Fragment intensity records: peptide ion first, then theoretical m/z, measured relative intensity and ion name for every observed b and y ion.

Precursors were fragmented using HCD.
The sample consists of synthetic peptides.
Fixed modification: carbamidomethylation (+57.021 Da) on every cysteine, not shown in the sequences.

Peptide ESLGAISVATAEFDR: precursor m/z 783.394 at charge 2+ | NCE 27
175.119 7 y1
217.082 7 b2
290.146 2 y2
330.166 3 b3
387.187 5 b4
437.214 6 y3
458.225 23 b5
566.257 8 y4
571.309 9 b6
637.294 12 y5
658.341 3 b7
675.357 4 y13²⁺
738.342 23 y6
757.409 2 b8
809.379 55 y7
828.446 1 b9
908.447 26 y8
995.479 100 y9
1108.563 43 y10
1179.600 10 y11
1236.622 22 y12
1349.706 2 y13

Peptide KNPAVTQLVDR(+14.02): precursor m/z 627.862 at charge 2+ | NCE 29
189.135 13 y1
243.145 13 b2
304.162 1 y2
403.230 1 y3
411.235 1 b4
506.793 35 y9²⁺
510.303 2 b5
516.314 4 y4
563.814 11 y10²⁺
644.373 5 y5
745.420 27 y6
844.489 15 y7
915.526 8 y8
1012.579 100 y9
1126.621 16 y10

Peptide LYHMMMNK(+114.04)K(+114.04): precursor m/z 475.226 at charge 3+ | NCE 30
252.150 5 y2²⁺
261.156 70 y1
273.131 10 b4²⁺
277.155 9 b2
338.651 4 b5²⁺
414.214 100 b3
440.212 3 y5²⁺
461.193 3 b7²⁺
503.294 63 y2
545.254 64 b4
574.262 9 y7²⁺
582.262 4 b8²⁺
617.337 40 y3
676.295 62 b5
748.377 14 y4
879.418 14 y5
921.378 9 b7
1010.458 3 y6

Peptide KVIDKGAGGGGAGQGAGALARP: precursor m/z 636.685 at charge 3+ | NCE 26
116.071 9 y1
228.171 8 b2
272.172 7 y2
341.255 14 b3
343.209 13 y3
420.738 8 y9²⁺
449.249 4 y10²⁺
456.293 26 y4
470.764 6 b11²⁺
506.283 17 b12²⁺
527.330 11 y5
534.793 12 b13²⁺
570.299 5 y14²⁺
584.352 72 y6
598.823 60 b14²⁺
627.333 32 b15²⁺
641.398 3 b6
655.389 31 y7
662.839 32 y17²⁺
691.363 7 b17²⁺
712.410 100 y8
726.881 20 b18²⁺
783.423 6 b19²⁺
784.400 17 y19²⁺
826.478 3 b9
840.469 13 y9
840.942 44 y20²⁺
883.500 6 b10
890.477 32 y21²⁺
897.490 26 y10
940.521 7 b11
968.527 3 y11
1011.558 10 b12
1068.580 10 b13
1196.613 3 y15

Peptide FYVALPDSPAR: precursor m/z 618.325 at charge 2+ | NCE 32
175.119 3 y1
311.139 46 b2
321.664 6 y6²⁺
343.209 2 y3
378.206 3 y7²⁺
410.207 22 b3
430.241 37 y4
481.245 10 b4
545.268 2 y5
594.329 2 b5
642.321 100 y6
755.405 22 y7
826.442 49 y8
925.510 36 y9
1088.573 2 y10

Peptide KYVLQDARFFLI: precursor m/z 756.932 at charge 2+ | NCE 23
391.234 10 b3
634.843 30 b10²⁺
691.385 100 b11²⁺
747.404 20 b6
766.461 20 y6
881.488 10 y7
1009.547 10 y8
1122.631 20 y9
1221.699 20 y10